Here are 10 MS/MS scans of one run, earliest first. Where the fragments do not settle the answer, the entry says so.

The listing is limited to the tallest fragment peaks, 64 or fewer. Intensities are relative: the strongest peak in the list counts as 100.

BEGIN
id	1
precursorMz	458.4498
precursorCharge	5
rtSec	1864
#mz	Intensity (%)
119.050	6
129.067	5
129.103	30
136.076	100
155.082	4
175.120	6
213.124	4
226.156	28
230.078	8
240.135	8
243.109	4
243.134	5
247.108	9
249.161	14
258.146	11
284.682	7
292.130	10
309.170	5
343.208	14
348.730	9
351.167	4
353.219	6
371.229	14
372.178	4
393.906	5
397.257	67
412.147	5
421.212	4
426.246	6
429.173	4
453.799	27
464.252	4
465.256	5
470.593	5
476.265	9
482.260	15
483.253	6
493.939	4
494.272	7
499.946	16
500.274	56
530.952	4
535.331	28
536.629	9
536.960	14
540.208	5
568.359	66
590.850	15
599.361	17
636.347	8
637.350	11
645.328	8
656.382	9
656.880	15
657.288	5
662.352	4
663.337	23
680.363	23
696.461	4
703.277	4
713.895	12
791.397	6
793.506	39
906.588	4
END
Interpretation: KELEYQANN[+0.9840]QYIPKPKPAR
Confidence in the match: 0.50
Close rivals: KELEYQAN[+0.9840]NQYIPKPKPAR (confidence 0.45)
Too few site-determining ions to place the modification firmly.
Labelled peaks for the leading candidate:
* 175.120 = y1
* 343.208 = y3
* 568.359 = y5
* 284.682 = y5^2+
* 348.730 = y6^2+
* 793.506 = y7
* 397.257 = y7^2+
* 906.588 = y8
* 453.799 = y8^2+
* 535.331 = y9^2+
* 599.361 = y10^2+
* 656.880 = y11^2+
* 713.895 = y12^2+
* 476.265 = y12^3+
* 499.946 = y13^3+
* 258.146 = b2
* 371.229 = b3
* 500.274 = b4
* 663.337 = b5
* 791.397 = b6
* 590.850 = y10-17^2+
* 240.135 = b2-18
* 353.219 = b3-18
* 482.260 = b4-18
* 645.328 = b5-18
* 226.156 = internal PK
* 230.078 = internal NN[+0.9840]
* 243.134 = internal EL
* 292.130 = internal YQ
* 372.178 = internal ELE
* 429.173 = internal QANN[+0.9840]
* 136.076 = imm Y

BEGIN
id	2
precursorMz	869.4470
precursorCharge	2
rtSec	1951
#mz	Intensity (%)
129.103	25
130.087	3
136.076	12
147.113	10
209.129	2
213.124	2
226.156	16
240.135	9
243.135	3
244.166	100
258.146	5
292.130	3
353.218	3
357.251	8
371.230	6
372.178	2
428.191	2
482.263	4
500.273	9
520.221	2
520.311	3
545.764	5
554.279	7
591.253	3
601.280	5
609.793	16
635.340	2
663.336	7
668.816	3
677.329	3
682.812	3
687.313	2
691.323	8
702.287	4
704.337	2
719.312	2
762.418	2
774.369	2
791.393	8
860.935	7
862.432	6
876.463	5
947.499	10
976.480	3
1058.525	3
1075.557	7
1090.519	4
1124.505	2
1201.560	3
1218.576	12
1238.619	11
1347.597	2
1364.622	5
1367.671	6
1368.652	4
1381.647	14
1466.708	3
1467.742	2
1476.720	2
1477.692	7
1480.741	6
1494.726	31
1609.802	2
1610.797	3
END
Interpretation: KELEYQANNQYIPK
Confidence in the match: 0.99
Labelled peaks:
* 147.113 = y1
* 244.166 = y2
* 357.251 = y3
* 520.311 = y4
* 762.418 = y6
* 876.463 = y7
* 947.499 = y8
* 1075.557 = y9
* 1238.619 = y10
* 1367.671 = y11
* 1480.741 = y12
* 1609.802 = y13
* 258.146 = b2
* 371.230 = b3
* 500.273 = b4
* 663.336 = b5
* 791.393 = b6
* 862.432 = b7
* 976.480 = b8
* 1090.519 = b9
* 545.764 = b9^2+
* 1218.576 = b10
* 609.793 = b10^2+
* 1381.647 = b11
* 691.323 = b11^2+
* 1494.726 = b12
* 129.103 = y1-18
* 130.087 = y1-17
* 226.156 = y2-18
* 1058.525 = y9-17
* 240.135 = b2-18
* 353.218 = b3-18
* 482.263 = b4-18
* 774.369 = b6-17
* 1201.560 = b10-17
* 601.280 = b10-17^2+
* 1364.622 = b11-17
* 682.812 = b11-17^2+
* 1476.720 = b12-18
* 1477.692 = b12-17
* 635.340 = a5
* 860.935 = parent-17^2+
* 243.135 = internal EL
* 292.130 = internal YQ
* 372.178 = internal ELE
* 428.191 = internal QANN
* 520.221 = internal NNQY
* 136.076 = imm Y
* 1610.797 = y13 M+1

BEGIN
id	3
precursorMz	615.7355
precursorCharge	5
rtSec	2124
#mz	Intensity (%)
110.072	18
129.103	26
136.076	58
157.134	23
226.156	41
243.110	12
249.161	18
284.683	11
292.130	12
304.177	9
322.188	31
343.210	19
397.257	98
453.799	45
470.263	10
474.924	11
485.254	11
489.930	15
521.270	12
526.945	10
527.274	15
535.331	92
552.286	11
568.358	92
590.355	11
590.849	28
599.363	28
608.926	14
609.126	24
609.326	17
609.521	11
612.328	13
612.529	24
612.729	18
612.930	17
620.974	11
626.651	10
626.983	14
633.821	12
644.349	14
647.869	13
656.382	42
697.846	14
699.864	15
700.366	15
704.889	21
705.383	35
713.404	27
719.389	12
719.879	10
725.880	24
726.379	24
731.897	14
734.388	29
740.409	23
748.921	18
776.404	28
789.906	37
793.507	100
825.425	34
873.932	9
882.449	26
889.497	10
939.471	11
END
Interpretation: AIHYFRKELEYQANNQYIPKPKPAR
Confidence in the match: 0.99
Labelled peaks:
* 343.210 = y3
* 568.358 = y5
* 284.683 = y5^2+
* 793.507 = y7
* 397.257 = y7^2+
* 453.799 = y8^2+
* 535.331 = y9^2+
* 599.363 = y10^2+
* 656.382 = y11^2+
* 713.404 = y12^2+
* 748.921 = y13^2+
* 322.188 = b3
* 485.254 = b4
* 644.349 = b10^2+
* 725.880 = b11^2+
* 789.906 = b12^2+
* 526.945 = b12^3+
* 825.425 = b13^2+
* 882.449 = b14^2+
* 939.471 = b15^2+
* 626.651 = b15^3+
* 590.849 = y10-17^2+
* 647.869 = y11-17^2+
* 704.889 = y12-17^2+
* 740.409 = y13-17^2+
* 304.177 = b3-18
* 873.932 = b14-17^2+
* 157.134 = a2
* 612.328 = parent-17^5+
* 226.156 = internal PK
* 243.110 = internal NQ
* 292.130 = internal YQ
* 110.072 = imm H
* 136.076 = imm Y
* 527.274 = b12^3+ M+1
* 612.529 = parent-17^5+ M+1
* 612.729 = parent-17^5+ M+2
* 612.930 = parent-17^5+ M+3
* 626.983 = b15^3+ M+1
* 726.379 = b11^2+ M+1

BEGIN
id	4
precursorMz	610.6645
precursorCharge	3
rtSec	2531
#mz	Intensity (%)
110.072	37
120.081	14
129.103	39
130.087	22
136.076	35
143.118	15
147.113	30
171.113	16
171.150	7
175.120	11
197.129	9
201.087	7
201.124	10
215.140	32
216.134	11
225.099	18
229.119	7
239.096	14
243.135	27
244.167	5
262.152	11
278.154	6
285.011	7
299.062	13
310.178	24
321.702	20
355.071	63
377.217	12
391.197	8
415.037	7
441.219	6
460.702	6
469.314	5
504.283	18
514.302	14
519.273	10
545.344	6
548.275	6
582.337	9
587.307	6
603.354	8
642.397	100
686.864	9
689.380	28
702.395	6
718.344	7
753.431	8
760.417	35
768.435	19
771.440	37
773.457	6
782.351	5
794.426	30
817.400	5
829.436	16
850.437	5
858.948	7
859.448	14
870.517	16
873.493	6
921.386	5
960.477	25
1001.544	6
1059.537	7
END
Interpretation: IESKIEEMVEPLREK
Confidence in the match: 0.99
Labelled peaks:
* 147.113 = y1
* 545.344 = y4
* 642.397 = y5
* 321.702 = y5^2+
* 771.440 = y6
* 870.517 = y7
* 1001.544 = y8
* 686.864 = y11^2+
* 794.426 = y13^2+
* 858.948 = y14^2+
* 243.135 = b2
* 829.436 = b7
* 960.477 = b8
* 1059.537 = b9
* 129.103 = y1-18
* 130.087 = y1-17
* 753.431 = y6-18
* 377.217 = y6-18^2+
* 850.437 = y14-17^2+
* 215.140 = a2
* 201.124 = internal VE-28
* 216.134 = internal SK
* 229.119 = internal VE
* 859.448 = y14^2+ M+1

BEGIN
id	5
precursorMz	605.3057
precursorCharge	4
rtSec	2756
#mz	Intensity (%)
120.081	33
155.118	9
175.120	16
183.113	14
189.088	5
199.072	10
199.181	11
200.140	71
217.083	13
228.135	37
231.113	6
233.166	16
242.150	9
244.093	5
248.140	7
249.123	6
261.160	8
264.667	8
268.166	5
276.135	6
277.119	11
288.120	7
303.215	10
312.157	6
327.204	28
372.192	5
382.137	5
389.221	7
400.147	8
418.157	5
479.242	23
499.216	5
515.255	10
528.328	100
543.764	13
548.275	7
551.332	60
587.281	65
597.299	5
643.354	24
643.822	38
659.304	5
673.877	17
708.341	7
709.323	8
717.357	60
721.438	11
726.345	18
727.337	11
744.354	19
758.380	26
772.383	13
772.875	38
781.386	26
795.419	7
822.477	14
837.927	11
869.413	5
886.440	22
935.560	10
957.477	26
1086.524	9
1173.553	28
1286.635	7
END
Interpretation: NLVGSGSEIQFLSEAQDDPQKR
Confidence in the match: 0.99
Labelled peaks:
* 175.120 = y1
* 303.215 = y2
* 528.328 = y4
* 264.667 = y4^2+
* 643.354 = y5
* 758.380 = y6
* 886.440 = y7
* 957.477 = y8
* 479.242 = y8^2+
* 1086.524 = y9
* 543.764 = y9^2+
* 1173.553 = y10
* 587.281 = y10^2+
* 1286.635 = y11
* 643.822 = y11^2+
* 717.357 = y12^2+
* 781.386 = y13^2+
* 837.927 = y14^2+
* 228.135 = b2
* 327.204 = b3
* 744.354 = b8
* 869.413 = y7-17
* 772.383 = y13-18^2+
* 772.875 = y13-17^2+
* 597.299 = b7-18
* 726.345 = b8-18
* 200.140 = a2
* 189.088 = internal SE-28
* 199.072 = internal SE-18
* 217.083 = internal SE
* 233.166 = internal FL-28
* 242.150 = internal IQ
* 244.093 = internal QD
* 248.140 = internal QF-28
* 261.160 = internal FL
* 276.135 = internal QF
* 288.120 = internal SEA
* 389.221 = internal IQF
* 120.081 = imm F

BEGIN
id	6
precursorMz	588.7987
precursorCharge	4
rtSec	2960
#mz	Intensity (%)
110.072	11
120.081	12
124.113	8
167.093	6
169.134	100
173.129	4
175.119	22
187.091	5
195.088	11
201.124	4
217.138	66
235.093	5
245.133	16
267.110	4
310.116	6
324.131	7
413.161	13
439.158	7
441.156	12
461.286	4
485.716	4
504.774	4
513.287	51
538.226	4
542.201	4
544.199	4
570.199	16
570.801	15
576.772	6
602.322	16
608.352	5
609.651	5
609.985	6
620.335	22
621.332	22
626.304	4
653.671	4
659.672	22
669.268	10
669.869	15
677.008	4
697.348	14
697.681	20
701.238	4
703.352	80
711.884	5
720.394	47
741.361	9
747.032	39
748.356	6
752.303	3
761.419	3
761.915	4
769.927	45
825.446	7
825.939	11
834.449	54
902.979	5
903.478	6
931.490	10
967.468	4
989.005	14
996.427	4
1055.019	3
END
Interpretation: LMMDGHEVTVVDNFFTGRKR
Confidence in the match: 0.99
Labelled peaks:
* 175.119 = y1
* 513.287 = y8^2+
* 570.801 = y9^2+
* 620.335 = y10^2+
* 669.869 = y11^2+
* 720.394 = y12^2+
* 769.927 = y13^2+
* 834.449 = y14^2+
* 902.979 = y15^2+
* 602.322 = y15^3+
* 931.490 = y16^2+
* 621.332 = y16^3+
* 989.005 = y17^2+
* 659.672 = y17^3+
* 703.352 = y18^3+
* 747.032 = y19^3+
* 245.133 = b2
* 504.774 = y8-17^2+
* 711.884 = y12-17^2+
* 761.419 = y13-17^2+
* 825.446 = y14-18^2+
* 825.939 = y14-17^2+
* 996.427 = b9-18
* 217.138 = a2
* 167.093 = internal GH-28
* 173.129 = internal VT-28
* 195.088 = internal GH
* 201.124 = internal VT
* 267.110 = internal HE
* 310.116 = internal DGH
* 324.131 = internal GHE
* 439.158 = internal DGHE
* 441.156 = internal MDGH
* 110.072 = imm H
* 120.081 = imm F
* 761.915 = y13-17^2+ M+1
* 903.478 = y15^2+ M+1

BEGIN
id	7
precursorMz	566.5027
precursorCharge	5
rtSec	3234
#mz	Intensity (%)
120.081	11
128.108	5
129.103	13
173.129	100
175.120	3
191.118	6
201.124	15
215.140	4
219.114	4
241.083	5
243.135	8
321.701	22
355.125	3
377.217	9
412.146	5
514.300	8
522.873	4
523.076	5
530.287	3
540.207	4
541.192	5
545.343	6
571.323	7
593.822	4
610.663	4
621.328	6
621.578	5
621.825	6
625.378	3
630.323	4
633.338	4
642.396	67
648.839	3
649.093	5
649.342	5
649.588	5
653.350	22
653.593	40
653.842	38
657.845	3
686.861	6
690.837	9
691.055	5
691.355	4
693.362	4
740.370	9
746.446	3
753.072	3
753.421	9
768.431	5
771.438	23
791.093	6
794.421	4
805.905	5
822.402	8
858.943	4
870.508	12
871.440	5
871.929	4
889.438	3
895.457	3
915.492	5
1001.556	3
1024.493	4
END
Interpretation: SIQENGELKIESKIEEMVEPLREK
Confidence in the match: 0.99
Labelled peaks:
* 545.343 = y4
* 642.396 = y5
* 321.701 = y5^2+
* 771.438 = y6
* 870.508 = y7
* 1001.556 = y8
* 630.323 = y10^2+
* 686.861 = y11^2+
* 794.421 = y13^2+
* 858.943 = y14^2+
* 915.492 = y15^2+
* 610.663 = y15^3+
* 691.055 = y17^3+
* 753.072 = y19^3+
* 791.093 = y20^3+
* 201.124 = b2
* 621.328 = b11^2+
* 129.103 = y1-18
* 753.421 = y6-18
* 377.217 = y6-18^2+
* 173.129 = a2
* 215.140 = internal EL-28
* 243.135 = internal EL
* 621.825 = b11^2+ M+1

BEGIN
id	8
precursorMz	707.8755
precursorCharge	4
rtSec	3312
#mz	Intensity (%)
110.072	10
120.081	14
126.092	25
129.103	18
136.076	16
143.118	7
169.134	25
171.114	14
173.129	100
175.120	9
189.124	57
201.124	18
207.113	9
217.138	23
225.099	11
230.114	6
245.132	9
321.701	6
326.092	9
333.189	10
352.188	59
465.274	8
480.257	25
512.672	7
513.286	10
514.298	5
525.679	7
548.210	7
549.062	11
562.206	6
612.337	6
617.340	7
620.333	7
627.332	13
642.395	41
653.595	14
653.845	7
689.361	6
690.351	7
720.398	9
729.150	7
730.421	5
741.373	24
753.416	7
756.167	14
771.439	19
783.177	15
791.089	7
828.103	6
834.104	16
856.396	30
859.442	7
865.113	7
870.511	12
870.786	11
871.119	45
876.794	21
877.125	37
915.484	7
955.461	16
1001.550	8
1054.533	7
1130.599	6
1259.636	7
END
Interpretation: SIQENGELKIESKIEEMVEPLREK
Confidence in the match: 0.90
Labelled peaks:
* 642.395 = y5
* 321.701 = y5^2+
* 771.439 = y6
* 870.511 = y7
* 1001.550 = y8
* 1130.599 = y9
* 1259.636 = y10
* 915.484 = y15^2+
* 791.089 = y20^3+
* 834.104 = y21^3+
* 876.794 = y22^3+
* 201.124 = b2
* 129.103 = y1-18
* 173.129 = a2
* 877.125 = y22^3+ M+1

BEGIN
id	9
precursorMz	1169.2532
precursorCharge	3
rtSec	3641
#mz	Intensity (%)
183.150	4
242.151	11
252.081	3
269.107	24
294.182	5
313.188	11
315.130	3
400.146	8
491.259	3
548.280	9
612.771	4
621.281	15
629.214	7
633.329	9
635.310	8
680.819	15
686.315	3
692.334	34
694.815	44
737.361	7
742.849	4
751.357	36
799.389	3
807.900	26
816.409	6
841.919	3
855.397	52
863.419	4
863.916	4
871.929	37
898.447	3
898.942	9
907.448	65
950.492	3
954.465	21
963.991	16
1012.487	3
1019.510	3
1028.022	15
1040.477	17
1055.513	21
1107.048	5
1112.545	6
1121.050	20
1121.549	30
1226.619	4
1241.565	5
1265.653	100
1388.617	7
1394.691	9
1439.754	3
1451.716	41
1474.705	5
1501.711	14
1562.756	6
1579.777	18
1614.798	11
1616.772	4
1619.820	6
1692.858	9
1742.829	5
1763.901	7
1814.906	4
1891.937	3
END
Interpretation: MHMNDGRVVSNFILQALQGEPLTVYGSGSQTR
Confidence in the match: 0.99
Labelled peaks:
* 491.259 = y4
* 548.280 = y5
* 635.310 = y6
* 692.334 = y7
* 855.397 = y8
* 954.465 = y9
* 1055.513 = y10
* 1265.653 = y12
* 633.329 = y12^2+
* 1394.691 = y13
* 1451.716 = y14
* 1579.777 = y15
* 1692.858 = y16
* 1763.901 = y17
* 269.107 = b2
* 400.146 = b3
* 629.214 = b5
* 1040.477 = b9
* 1241.565 = b11
* 621.281 = b11^2+
* 1388.617 = b12
* 694.815 = b12^2+
* 1501.711 = b13
* 751.357 = b13^2+
* 1614.798 = b14
* 807.900 = b14^2+
* 871.929 = b15^2+
* 907.448 = b16^2+
* 963.991 = b17^2+
* 1028.022 = b18^2+
* 1121.050 = b20^2+
* 1562.756 = y15-17
* 612.771 = b11-17^2+
* 742.849 = b13-17^2+
* 799.389 = b14-17^2+
* 863.419 = b15-17^2+
* 898.447 = b16-18^2+
* 898.942 = b16-17^2+
* 1019.510 = b18-17^2+
* 1112.545 = b20-17^2+
* 1012.487 = a9
* 242.151 = internal LQ
* 313.188 = internal LQA
* 315.130 = internal QGE
* 863.916 = b15-17^2+ M+1
* 1121.549 = b20^2+ M+1

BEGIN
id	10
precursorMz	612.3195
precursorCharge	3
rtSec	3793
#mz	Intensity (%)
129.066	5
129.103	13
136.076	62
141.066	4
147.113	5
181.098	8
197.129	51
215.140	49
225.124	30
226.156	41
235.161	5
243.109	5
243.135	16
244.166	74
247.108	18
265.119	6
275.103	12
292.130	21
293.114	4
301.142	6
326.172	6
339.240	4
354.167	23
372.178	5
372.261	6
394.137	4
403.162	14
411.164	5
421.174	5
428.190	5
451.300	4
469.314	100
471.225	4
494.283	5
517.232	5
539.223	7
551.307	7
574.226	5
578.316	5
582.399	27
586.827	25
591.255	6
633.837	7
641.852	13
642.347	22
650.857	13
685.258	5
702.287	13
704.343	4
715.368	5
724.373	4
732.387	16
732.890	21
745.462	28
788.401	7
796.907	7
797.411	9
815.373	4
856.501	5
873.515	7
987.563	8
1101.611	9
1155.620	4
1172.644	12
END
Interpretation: ELEYQANNQYIPKPK
Confidence in the match: 0.99
Labelled peaks:
* 147.113 = y1
* 244.166 = y2
* 372.261 = y3
* 469.314 = y4
* 235.161 = y4^2+
* 582.399 = y5
* 745.462 = y6
* 873.515 = y7
* 987.563 = y8
* 494.283 = y8^2+
* 1101.611 = y9
* 551.307 = y9^2+
* 1172.644 = y10
* 586.827 = y10^2+
* 650.857 = y11^2+
* 732.387 = y12^2+
* 796.907 = y13^2+
* 243.135 = b2
* 372.178 = b3
* 129.103 = y1-18
* 226.156 = y2-18
* 856.501 = y7-17
* 1155.620 = y10-17
* 578.316 = y10-17^2+
* 642.347 = y11-17^2+
* 788.401 = y13-17^2+
* 225.124 = b2-18
* 354.167 = b3-18
* 517.232 = b4-18
* 215.140 = a2
* 243.109 = internal NQ
* 265.119 = internal EY-28
* 275.103 = internal EY-18
* 292.130 = internal YQ
* 293.114 = internal EY
* 339.240 = internal IPK
* 403.162 = internal EYQ-18
* 421.174 = internal EYQ
* 428.190 = internal QANN
* 136.076 = imm Y
* 732.890 = y12^2+ M+1
* 797.411 = y13^2+ M+1

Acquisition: The sample comes from Homo sapiens. The protease used was trypsin. Fragmentation technique: HCD.